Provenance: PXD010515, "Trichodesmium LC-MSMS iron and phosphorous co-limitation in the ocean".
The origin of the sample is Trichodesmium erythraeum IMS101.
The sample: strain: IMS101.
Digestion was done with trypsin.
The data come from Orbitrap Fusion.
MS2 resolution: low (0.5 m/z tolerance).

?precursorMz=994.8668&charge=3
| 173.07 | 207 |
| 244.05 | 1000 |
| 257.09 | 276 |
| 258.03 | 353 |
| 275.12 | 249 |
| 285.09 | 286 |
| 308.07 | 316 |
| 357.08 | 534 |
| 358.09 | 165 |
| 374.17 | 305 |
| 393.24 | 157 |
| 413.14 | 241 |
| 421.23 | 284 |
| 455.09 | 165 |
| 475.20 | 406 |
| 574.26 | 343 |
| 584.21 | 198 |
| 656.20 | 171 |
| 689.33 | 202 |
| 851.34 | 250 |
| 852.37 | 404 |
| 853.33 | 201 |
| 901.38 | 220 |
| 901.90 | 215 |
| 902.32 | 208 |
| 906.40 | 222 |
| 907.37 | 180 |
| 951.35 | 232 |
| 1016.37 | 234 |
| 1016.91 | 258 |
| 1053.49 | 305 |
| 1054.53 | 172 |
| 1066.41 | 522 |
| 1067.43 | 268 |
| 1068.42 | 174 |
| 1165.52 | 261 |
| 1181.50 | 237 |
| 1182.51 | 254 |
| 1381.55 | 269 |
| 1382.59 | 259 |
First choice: DGALLEGIHFKPPLISEVDVYDVTVQK
Match confidence: confident, 99%
Modifications: none
Chemical formula: C137H216N32O42
Calculated mass: 2981.5750 Da
Mass error: +1.2 ppm
Intensity explained: 72%
Backbone bonds with an ion: 17 of 26
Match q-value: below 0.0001
Neutral mass: 2981.579 Da
Matched peaks: {"b2": 173.07, "b3": 244.05, "y2-H2O": 257.09, "y2-NH3": 258.03, "y2": 275.12, "b4": 357.08, "b4 isotope": 358.09, "y3": 374.17, "y4": 475.20, "y5": 574.26, "b7": 656.20, "y6": 689.33, "y7": 852.37, "y7 isotope": 853.33, "y16 2+": 901.38, "b9": 906.40, "y8": 951.35, "b19 2+": 1016.91, "b10": 1053.49, "b10 isotope": 1054.53, "y9": 1066.41, "y9 isotope": 1067.43, "y10": 1165.52, "b11": 1181.50, "y12": 1381.55, "y12 isotope": 1382.59}